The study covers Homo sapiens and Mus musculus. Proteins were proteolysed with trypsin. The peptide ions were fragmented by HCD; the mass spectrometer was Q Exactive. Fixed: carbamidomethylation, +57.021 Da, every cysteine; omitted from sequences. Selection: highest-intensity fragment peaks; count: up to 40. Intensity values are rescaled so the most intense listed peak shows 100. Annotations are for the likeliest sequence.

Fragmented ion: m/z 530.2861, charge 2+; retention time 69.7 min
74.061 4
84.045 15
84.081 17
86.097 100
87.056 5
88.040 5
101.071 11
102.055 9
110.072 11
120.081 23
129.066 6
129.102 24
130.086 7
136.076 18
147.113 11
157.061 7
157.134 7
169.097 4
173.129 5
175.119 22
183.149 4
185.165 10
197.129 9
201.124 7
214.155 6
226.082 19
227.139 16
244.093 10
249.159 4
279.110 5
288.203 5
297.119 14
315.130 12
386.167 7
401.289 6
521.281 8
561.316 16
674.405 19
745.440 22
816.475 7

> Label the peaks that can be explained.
[(175.119, "y1"), (288.203, "y2"), (401.289, "y3"), (561.316, "y4"), (674.405, "y5"), (745.440, "y6"), (816.475, "y7"), (157.061, "b1"), (244.093, "b2"), (315.130, "b3"), (386.167, "b4"), (226.082, "b2-H2O"), (297.119, "b3-H2O"), (129.066, "a1"), (521.281, "p-H2O^2"), (84.045, "Q-NH3 immonium"), (86.097, "L/I immonium"), (101.071, "Q immonium")]

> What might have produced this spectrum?
[Formyl]-QSAALCLLR (fairly high)

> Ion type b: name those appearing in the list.
b1, b2, b3 and b4.

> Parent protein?
AP-2 complex subunit alpha-1 (AP2A1, O95782, Homo sapiens), residues 166 to 174 (other genes whose proteins hold it: 3).